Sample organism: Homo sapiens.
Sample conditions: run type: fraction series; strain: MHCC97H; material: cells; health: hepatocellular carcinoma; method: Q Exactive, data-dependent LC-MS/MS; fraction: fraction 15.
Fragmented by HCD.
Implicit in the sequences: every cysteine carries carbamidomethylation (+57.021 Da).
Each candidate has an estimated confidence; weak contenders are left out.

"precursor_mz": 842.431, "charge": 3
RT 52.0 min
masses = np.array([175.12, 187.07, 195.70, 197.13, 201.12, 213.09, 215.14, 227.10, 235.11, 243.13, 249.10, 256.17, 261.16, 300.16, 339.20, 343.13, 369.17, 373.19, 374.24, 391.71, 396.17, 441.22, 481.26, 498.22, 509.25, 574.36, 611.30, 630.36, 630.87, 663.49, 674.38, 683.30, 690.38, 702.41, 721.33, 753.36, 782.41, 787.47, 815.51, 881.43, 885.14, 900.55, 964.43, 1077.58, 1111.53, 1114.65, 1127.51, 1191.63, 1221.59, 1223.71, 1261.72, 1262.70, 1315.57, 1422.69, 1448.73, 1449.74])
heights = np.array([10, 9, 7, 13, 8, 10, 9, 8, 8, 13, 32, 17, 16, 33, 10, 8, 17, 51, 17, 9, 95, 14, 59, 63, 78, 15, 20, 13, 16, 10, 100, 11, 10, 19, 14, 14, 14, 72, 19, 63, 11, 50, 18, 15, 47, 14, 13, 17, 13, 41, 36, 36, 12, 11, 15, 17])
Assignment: (pyro)-QHFIPFQPVAGENDFLQTVINK (prob. 0.99)
Mods: cyclisation to pyroglutamate on the N-terminus; Theoretical neutral mass: 2524.2751 Da; Species: Homo sapiens
Fragment matches:
249.10	b2
261.16	y2
373.19	int PFQ
374.24	y3
396.17	b3
441.22	b7++
481.26	a4
509.25	b4
574.36	y5
702.41	y6
753.36	b6
815.51	y7
881.43	b7
1077.58	y9
1191.63	y10
1448.73	y13
1449.74	y13 13C